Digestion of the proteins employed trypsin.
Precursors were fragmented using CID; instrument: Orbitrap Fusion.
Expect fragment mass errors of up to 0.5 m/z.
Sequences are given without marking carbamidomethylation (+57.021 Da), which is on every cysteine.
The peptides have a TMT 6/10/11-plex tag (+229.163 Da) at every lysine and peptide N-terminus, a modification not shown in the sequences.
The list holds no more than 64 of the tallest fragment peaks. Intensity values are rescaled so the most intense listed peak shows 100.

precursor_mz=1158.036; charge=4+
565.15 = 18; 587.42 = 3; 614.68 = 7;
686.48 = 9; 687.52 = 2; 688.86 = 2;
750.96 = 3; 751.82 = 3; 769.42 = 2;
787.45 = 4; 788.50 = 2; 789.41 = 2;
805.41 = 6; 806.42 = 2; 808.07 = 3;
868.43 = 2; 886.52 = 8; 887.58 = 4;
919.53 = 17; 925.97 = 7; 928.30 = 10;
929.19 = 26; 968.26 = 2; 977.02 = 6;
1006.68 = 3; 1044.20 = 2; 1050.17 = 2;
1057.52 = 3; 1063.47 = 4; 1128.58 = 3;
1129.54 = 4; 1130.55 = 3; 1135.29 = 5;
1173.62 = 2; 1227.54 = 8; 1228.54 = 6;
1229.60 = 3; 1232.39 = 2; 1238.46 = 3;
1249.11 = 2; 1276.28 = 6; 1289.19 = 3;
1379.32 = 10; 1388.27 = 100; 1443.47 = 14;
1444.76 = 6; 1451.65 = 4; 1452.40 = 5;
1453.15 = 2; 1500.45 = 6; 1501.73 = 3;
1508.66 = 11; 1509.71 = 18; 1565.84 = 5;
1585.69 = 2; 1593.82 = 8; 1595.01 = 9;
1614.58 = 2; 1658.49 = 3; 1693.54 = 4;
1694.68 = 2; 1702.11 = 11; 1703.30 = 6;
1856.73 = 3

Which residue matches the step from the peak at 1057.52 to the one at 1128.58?
The two peaks differ by 71.06; this matches alanine (A), residue mass 71.04.

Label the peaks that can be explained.
b9 2+	565.15
b3	587.42
b4	686.48
b4 M+1	687.52
y11 2+	688.86
b5-H2O	769.42
b5	787.45
b5 M+1	788.50
y6	805.41
y6 M+1	806.42
b6-H2O	868.43
b6	886.52
b6 M+1	887.58
b16 2+	928.30
y17 2+	1050.17
b8	1057.52
b9	1128.58
y19 2+	1173.62
b10	1227.54
b10 M+1	1228.54
b12 or y24-NH3 2+	1443.47
y24 2+	1451.65
y25 2+	1508.66
y27 2+	1593.82
y28 2+	1658.49
y29 2+	1702.11

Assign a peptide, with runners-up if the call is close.
EEVVTVGNAVSEGLNQPTDDSCFDPYTVSHYAIGEEWER
P(correct): 99%

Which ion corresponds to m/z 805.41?
m/z 805.41 = y6; the last 6 residues (GEEWER), charge 1+.